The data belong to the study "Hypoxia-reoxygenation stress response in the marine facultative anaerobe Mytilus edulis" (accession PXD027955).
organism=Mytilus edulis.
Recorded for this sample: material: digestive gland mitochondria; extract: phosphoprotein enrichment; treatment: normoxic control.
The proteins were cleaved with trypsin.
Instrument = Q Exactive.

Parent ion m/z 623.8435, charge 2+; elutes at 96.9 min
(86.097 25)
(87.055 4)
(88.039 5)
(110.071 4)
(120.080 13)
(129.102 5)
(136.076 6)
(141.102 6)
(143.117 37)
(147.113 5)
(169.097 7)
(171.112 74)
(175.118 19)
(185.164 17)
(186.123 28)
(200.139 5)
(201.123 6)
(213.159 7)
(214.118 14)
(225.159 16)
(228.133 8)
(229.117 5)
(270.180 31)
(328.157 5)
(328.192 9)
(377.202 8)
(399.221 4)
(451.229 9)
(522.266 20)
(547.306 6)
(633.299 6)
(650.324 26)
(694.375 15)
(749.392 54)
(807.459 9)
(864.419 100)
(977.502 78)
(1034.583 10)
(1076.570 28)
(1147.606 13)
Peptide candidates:
#1 VAVLDVQAFER, almost certain, 99%
Theoretical neutral mass: 1245.6717 Da; Mass error: +0.6 ppm; Intensity explained: 79%; Bonds covered: 9 of 10; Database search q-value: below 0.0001; Protein: cAMP-dependent protein kinase type II regulatory subunit (MEDL_45752, A0A8S3THE1); Protein's organism: Mytilus edulis; Precursor neutral mass: 1245.672 Da; Residues the ladder does not order: F9-E10
What each peak is:
m/z 86.097: imm. L/I
m/z 88.039: imm. D
m/z 120.080: imm. F
m/z 143.117: a2
m/z 171.112: b2
m/z 175.118: y1
m/z 185.164: internal VL-CO
m/z 200.139: internal VQ-CO
m/z 201.123: internal LD-CO
m/z 213.159: internal VL
m/z 228.133: internal VQ
m/z 229.117: internal LD
m/z 270.180: b3
m/z 399.221: internal AVLD
m/z 451.229: y3
m/z 522.266: y4
m/z 633.299: y5-NH3
m/z 650.324: y5
m/z 749.392: y6
m/z 864.419: y7
m/z 977.502: y8
m/z 1076.570: y9
m/z 1147.606: y10
Probable second peptide in the scan: NVNLIFAVTEK [z=2] - y1 147.113, b2 214.118, y3 377.202, y5 547.306, y6 694.375, y7 807.459, y9 1034.583